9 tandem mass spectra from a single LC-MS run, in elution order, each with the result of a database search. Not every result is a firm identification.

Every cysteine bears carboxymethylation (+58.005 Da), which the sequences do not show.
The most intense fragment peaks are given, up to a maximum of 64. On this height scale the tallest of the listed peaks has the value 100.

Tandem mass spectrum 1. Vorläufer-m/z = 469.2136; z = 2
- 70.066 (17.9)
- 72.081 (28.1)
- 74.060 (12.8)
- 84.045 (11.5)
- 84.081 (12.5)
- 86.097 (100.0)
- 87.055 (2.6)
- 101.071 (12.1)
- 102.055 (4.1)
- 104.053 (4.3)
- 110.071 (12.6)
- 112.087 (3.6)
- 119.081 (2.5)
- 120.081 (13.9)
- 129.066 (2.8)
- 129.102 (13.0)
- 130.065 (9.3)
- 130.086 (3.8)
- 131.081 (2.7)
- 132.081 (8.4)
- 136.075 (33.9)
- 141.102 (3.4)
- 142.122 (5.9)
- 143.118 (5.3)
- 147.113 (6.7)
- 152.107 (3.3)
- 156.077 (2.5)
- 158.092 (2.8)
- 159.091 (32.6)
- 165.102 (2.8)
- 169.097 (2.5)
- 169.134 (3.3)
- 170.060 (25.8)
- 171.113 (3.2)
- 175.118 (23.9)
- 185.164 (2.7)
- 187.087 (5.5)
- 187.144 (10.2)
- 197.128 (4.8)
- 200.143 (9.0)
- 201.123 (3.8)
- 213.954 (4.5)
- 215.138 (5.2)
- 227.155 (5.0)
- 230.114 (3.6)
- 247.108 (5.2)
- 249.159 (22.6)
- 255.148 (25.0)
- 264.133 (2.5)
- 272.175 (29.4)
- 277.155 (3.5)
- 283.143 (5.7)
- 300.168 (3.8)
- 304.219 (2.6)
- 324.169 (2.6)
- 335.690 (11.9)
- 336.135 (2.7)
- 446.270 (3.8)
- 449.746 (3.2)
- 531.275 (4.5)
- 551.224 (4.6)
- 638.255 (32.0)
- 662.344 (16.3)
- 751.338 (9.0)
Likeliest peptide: WLSNTCR - 75%
Fragment ions:
86.10 immonium L/I
159.09 immonium W
638.26 y5
272.18 a2
175.12 y1
74.06 immonium T
751.34 y6
551.22 y4
300.17 b2
112.09 immonium R-NH3
158.09 y1-NH3
336.14 y2
87.06 immonium N

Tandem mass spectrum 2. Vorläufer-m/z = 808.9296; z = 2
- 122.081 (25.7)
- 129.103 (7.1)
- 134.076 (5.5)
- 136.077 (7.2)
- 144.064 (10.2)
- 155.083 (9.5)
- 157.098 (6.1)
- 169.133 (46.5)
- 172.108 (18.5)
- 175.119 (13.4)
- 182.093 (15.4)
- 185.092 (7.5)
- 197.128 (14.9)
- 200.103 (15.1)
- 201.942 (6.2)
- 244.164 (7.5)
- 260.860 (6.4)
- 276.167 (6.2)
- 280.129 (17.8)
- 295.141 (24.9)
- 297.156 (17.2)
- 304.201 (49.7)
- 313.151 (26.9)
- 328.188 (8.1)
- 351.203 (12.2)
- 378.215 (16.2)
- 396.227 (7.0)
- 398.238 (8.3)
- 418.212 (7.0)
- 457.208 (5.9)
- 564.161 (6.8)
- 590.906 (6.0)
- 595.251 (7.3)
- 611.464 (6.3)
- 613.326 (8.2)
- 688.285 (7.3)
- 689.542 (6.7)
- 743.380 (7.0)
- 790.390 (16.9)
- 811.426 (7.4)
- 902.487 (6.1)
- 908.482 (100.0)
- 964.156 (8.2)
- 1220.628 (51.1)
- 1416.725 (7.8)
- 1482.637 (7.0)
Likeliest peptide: QAPVPSQPPTSQGPPK at M+1 - 99%
Formula: C71H114N20O23; Matched intensity: 65%; From protein: Protein piccolo (PCLO, F7GR19); Order not fixed by the main ion series: Q1-A2, P5-Q7, S11-Q12, G13-P14, P15-K16
Fragment ions:
908.48 y9
1220.63 y12
169.13 int(PV-CO)
313.15 int(PSQ)
295.14 int(PSQ-H2O)
172.11 a2
280.13 b3-NH3
297.16 b3
378.22 b4-H2O
182.09 b2-H2O
200.10 b2
197.13 int(PV)
155.08 int(GP)
398.24 y4
613.33 y6
1416.73 y14
185.09 int(PS)
244.16 y2
811.43 y8
129.10 y1-H2O
396.23 b4
902.49 b9
157.10 int(PS-CO)

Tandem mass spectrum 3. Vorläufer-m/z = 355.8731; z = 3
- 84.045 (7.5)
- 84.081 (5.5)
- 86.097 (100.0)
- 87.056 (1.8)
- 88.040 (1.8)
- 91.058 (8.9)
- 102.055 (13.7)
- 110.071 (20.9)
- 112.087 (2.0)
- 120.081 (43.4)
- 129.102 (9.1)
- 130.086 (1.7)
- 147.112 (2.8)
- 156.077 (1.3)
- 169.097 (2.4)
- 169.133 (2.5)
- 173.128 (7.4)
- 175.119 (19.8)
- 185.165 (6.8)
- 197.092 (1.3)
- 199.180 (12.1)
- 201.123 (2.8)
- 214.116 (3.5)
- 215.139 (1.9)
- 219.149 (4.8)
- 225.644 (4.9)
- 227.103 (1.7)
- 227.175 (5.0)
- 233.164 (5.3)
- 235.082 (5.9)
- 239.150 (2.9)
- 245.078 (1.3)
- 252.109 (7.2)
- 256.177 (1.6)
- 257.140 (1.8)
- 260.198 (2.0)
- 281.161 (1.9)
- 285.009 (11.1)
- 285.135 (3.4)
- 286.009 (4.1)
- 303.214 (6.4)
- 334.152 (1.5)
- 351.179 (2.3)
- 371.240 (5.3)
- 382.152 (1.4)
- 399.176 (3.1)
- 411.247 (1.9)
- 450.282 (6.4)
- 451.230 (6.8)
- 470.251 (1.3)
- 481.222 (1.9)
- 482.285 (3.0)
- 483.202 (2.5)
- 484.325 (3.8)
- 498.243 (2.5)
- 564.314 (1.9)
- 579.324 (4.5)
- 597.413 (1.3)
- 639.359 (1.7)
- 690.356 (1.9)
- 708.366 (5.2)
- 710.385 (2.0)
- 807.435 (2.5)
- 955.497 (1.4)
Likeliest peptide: LLEDIAHVR - 55%
Fragment ions:
86.10 immonium L/I
110.07 immonium H
175.12 y1
102.06 immonium E
199.18 a2
84.05 immonium E-H2O
227.18 b2
482.29 y4
112.09 immonium R-NH3
411.25 y3
88.04 immonium D
256.18 y2-H2O

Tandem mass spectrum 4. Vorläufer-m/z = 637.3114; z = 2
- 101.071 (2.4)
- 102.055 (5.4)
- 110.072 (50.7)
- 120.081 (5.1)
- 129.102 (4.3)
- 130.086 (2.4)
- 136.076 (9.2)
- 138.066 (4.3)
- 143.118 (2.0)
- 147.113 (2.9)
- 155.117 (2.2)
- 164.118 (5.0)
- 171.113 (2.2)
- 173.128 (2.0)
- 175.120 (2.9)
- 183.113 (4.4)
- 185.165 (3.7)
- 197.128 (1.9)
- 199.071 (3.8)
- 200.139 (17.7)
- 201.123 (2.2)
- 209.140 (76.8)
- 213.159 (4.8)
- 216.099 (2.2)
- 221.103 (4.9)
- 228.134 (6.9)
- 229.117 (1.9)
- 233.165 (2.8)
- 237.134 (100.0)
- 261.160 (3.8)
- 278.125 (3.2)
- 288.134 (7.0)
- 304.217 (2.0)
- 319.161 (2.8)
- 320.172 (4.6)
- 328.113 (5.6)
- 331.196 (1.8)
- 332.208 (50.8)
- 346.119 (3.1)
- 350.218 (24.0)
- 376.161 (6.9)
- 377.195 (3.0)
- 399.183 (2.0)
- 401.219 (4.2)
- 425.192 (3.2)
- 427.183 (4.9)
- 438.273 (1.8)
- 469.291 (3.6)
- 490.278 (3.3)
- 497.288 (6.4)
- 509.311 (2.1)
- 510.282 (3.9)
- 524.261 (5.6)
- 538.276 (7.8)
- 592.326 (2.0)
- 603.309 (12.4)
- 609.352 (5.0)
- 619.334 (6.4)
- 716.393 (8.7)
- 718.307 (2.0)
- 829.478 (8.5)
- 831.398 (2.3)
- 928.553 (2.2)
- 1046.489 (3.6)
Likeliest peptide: no reliable match

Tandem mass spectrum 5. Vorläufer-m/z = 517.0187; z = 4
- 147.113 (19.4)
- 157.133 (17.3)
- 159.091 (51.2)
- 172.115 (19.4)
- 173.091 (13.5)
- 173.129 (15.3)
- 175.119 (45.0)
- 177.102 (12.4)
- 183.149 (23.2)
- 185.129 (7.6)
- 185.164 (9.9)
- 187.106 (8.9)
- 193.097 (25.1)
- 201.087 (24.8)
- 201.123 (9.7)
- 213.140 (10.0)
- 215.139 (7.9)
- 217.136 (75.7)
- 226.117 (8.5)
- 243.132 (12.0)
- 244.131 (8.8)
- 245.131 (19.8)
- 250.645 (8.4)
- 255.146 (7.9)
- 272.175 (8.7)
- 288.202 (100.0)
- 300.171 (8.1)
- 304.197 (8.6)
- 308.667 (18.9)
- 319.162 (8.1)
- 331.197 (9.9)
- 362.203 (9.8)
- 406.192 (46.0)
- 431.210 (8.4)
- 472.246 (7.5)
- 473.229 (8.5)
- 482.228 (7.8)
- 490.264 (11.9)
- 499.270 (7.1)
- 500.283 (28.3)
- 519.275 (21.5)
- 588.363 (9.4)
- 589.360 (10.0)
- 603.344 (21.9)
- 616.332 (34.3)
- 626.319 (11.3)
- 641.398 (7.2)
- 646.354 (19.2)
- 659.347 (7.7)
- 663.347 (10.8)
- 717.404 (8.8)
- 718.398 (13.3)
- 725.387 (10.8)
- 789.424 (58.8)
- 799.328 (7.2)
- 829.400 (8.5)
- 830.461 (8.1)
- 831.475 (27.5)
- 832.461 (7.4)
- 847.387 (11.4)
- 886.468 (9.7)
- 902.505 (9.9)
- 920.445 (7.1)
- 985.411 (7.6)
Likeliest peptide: VKDEFSVDKEASLPISGDK at M+1 - 90%
Formula: C90H146N22O33; Matched intensity: 15%; From protein: Microtubule-associated protein (MAP2, A0A2R8P7U8); Order not fixed by the main ion series: V1-E4, F5-D8, K9-L13, G17-D18
Fragment ions:
406.19 y4
616.33 y6
519.28 y5
147.11 y1
308.67 y6²⁺
244.13 y2-H2O
319.16 y3
472.25 b4
920.45 b8

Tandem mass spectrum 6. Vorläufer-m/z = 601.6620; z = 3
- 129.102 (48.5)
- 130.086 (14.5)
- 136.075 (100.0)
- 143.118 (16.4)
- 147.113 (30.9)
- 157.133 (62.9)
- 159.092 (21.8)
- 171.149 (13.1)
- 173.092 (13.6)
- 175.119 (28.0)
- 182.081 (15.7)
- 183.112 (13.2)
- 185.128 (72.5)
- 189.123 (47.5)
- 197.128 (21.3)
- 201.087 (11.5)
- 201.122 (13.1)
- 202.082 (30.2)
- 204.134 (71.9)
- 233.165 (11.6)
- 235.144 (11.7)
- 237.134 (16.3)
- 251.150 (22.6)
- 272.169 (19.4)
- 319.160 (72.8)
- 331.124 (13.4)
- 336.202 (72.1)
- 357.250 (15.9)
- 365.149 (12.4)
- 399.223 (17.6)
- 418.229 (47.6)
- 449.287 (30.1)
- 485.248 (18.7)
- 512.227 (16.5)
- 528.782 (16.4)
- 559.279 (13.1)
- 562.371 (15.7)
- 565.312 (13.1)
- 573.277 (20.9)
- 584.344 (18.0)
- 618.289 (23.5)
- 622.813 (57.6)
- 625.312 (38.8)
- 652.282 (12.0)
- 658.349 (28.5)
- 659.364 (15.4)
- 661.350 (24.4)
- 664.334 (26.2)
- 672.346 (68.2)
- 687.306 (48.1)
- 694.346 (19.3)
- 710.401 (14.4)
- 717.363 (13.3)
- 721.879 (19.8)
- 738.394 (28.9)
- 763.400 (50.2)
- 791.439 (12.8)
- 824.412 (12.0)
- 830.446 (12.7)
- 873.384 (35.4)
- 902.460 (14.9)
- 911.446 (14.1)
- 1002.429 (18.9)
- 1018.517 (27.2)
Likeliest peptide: VVHLLNDQHMGVVTAAV - 90%
Formula: C79H131N23O23S; Matched intensity: 23%; Order not fixed by the main ion series: V1-H3, N6-D7, Q8-H9, M10-G11, T14-A15, A16-V17
Fragment ions:
336.20 b3
672.35 b12²⁺
622.81 b11²⁺
763.40 b14-H2O²⁺
189.12 y2
449.29 b4
721.88 b13²⁺
528.78 b9²⁺
562.37 b5
171.15 a2
791.44 b7

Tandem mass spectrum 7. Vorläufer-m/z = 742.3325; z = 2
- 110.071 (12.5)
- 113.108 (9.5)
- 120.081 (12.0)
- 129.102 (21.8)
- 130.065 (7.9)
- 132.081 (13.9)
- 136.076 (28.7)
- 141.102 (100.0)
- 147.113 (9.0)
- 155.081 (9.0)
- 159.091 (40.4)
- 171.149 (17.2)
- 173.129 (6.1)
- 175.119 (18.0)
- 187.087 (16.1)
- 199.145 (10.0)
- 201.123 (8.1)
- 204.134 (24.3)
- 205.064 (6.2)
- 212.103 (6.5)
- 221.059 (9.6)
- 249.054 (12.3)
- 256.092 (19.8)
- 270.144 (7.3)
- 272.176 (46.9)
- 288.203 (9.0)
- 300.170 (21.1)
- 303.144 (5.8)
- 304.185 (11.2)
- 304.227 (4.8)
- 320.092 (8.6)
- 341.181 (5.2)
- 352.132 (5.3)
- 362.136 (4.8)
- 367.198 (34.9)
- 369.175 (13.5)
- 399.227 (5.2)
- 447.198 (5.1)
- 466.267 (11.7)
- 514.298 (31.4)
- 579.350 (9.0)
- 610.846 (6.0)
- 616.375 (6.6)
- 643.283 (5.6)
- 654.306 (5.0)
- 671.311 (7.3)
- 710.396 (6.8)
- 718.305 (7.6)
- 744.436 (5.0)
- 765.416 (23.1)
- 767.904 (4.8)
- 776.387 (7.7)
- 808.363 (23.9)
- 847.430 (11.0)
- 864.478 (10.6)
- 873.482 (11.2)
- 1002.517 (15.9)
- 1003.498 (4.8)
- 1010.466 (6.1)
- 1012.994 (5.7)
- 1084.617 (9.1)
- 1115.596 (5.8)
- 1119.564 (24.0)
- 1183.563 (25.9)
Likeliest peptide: SCLSNLPTYSGHF - 60%
Fragment ions:
136.08 immonium Y
808.36 y7
110.07 immonium H
249.05 b2
120.08 immonium F
221.06 a2
303.14 y2
447.20 y4
362.14 b3

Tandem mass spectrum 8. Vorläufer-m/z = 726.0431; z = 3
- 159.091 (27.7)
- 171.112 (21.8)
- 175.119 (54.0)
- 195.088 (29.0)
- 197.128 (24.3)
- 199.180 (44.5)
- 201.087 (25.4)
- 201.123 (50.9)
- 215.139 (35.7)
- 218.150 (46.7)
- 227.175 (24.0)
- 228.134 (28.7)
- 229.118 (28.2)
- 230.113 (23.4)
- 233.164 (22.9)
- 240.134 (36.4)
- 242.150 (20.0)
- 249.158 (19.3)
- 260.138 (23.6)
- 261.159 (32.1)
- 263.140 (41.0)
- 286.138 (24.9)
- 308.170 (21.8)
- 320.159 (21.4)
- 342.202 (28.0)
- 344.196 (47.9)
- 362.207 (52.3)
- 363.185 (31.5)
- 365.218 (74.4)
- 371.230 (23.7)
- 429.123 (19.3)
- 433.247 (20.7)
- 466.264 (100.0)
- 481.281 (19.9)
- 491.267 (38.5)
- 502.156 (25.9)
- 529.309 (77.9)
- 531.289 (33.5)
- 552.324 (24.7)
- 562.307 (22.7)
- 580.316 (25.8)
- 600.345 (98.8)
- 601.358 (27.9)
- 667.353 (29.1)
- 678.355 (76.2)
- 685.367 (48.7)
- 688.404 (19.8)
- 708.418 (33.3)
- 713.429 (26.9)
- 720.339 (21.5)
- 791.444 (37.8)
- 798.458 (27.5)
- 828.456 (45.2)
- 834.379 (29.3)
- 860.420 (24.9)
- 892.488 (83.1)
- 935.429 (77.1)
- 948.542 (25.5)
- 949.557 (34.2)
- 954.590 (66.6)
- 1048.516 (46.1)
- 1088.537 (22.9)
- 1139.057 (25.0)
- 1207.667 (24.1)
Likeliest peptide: GHLYTILTTQLTNDELSEK - 99%
Formula: C95H154N24O34; Matched intensity: 15%; From protein: Metaxin-2 (MTX2, U3ECU0); Order not fixed by the main ion series: G1-H2, Y4-I6, T8-Q10, D14-L16, S17-K19
Fragment ions:
935.43 y8
685.37 b6
1048.52 y9
363.19 y3
834.38 y7
667.35 b6-H2O
195.09 b2
798.46 b7
308.17 b3
720.34 y6

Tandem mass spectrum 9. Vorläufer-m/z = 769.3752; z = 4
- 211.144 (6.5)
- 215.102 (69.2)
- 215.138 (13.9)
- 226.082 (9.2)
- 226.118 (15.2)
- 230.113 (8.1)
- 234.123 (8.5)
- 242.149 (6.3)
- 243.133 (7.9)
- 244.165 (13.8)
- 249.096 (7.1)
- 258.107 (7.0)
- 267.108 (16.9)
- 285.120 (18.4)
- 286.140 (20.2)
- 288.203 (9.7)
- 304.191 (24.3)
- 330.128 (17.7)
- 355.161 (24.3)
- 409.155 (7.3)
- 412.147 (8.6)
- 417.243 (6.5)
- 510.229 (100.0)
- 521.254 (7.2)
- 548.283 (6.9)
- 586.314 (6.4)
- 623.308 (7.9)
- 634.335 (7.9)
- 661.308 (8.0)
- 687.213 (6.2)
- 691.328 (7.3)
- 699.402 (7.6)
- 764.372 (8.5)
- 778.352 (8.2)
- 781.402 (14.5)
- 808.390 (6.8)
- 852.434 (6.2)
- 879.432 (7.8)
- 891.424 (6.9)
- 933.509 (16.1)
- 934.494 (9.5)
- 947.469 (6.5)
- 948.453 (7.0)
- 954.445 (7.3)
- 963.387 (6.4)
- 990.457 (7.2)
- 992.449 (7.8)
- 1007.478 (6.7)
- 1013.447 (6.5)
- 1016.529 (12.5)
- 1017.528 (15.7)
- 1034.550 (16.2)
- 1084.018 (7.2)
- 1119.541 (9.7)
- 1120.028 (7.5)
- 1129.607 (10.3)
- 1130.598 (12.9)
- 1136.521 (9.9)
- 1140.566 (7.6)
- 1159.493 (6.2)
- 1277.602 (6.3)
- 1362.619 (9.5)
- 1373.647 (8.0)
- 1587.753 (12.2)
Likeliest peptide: DVAEEIANYRPTLDTLHEQANALPQEH - 90%
Formula: C132H204N38O47; Matched intensity: 42%; From protein: Spectrin beta chain (SPTBN1, U3CSG0); Order not fixed by the main ion series: D1-V2, E4-D14, T15-H17, N21-A22, P24-Q25, E26-H27
Fragment ions:
510.23 y4
215.10 b2
355.16 int(PQE)
286.14 b3
285.12 y2
330.13 int(AEE)
267.11 y2-H2O
1587.75 b14
1136.52 y10
623.31 y5
879.43 y8
990.46 y9-NH3
948.45 y17-H2O²⁺
808.39 y7
1007.48 y9

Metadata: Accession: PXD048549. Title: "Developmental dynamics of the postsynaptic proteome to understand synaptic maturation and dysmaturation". Species listed for the study: Callithrix jacchus and Mus musculus. Recorded for this sample: health: normal; time: adult; extract: postsynaptic density fraction. Digestion: trypsin. MS2 spectra: HCD, acquired on Q Exactive HF-X.